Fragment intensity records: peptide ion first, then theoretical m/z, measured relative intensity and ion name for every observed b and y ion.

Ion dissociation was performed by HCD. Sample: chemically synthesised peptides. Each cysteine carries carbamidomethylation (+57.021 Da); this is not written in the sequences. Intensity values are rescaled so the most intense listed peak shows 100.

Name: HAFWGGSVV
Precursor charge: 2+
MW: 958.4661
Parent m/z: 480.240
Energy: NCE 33
idx|ProductMz|Relative intensity|annotation
1|118.086|97|y(1)
2|209.103|77|b(2)
3|217.155|30|y(2)
4|271.629|6|b(4)++
5|300.140|4|b(5)++
6|356.172|71|b(3)
7|372.167|3|b(7)++
8|542.251|38|b(4)
9|599.273|32|b(5)
10|656.294|59|b(6)
11|743.326|100|b(7)
12|842.394|10|b(8)

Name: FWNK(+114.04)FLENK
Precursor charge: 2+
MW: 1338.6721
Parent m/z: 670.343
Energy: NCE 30
idx|ProductMz|Relative intensity|annotation
1|147.113|15|y(1)
2|261.156|41|y(2)
3|334.155|47|b(2)
4|390.198|22|y(3)
5|446.748|2|y(6)++
6|448.198|8|b(3)
7|503.282|30|y(4)
8|503.769|9|y(7)++
9|596.809|22|y(8)++
10|650.351|43|y(5)
11|690.336|12|b(4)
12|837.404|8|b(5)
13|892.489|32|y(6)
14|950.488|10|b(6)
15|1006.532|100|y(7)
16|1079.531|6|b(7)
17|1192.611|8|y(8)
18|1193.574|5|b(8)

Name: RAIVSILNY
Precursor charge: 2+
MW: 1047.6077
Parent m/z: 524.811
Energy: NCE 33
idx|ProductMz|Relative intensity|annotation
1|182.081|22|y(1)
2|296.124|18|y(2)
3|341.230|3|b(3)
4|409.208|1|y(3)
5|440.298|9|b(4)
6|527.330|33|b(5)
7|640.414|100|b(6)
8|753.498|60|b(7)
9|867.541|28|b(8)